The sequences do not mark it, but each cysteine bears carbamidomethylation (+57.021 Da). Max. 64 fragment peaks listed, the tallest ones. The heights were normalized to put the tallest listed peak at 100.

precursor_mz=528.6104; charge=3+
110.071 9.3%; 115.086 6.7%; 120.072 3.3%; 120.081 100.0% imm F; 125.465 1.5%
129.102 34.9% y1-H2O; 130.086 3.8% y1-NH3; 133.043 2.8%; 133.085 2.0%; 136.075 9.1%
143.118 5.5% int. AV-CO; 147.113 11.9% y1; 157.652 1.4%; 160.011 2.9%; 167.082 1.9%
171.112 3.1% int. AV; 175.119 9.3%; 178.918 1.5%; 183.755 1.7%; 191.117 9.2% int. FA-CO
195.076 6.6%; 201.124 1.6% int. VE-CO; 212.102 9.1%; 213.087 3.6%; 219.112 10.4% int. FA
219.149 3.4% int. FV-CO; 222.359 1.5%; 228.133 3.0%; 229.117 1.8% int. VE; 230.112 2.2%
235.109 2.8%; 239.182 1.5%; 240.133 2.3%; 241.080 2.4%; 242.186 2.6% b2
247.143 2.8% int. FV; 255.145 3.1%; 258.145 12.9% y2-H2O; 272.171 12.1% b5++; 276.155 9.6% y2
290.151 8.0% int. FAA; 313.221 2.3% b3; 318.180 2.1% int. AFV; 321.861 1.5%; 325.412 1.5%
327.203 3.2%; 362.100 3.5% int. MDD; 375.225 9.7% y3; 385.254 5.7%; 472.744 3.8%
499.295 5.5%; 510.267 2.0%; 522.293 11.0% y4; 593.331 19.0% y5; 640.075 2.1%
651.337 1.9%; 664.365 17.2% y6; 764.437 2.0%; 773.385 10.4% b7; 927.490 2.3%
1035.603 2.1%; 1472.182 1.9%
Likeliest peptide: LKAVMDDFAAFVEK (99%)
PTMs: none; Chemical formula: C73H114N16O21S; Backbone bonds with an ion: 10 of 13; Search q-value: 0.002; Organism: Homo sapiens; Measured neutral mass: 1582.809 Da; Specificity: one end was not made by the enzyme

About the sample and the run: Species: Homo sapiens. The sample: material: cerebrospinal fluid. Protein cleavage by trypsin. Instrument | Q Exactive. The peak lists were processed by MaxQuant, which moves fragments of known charge to their 1+ m/z.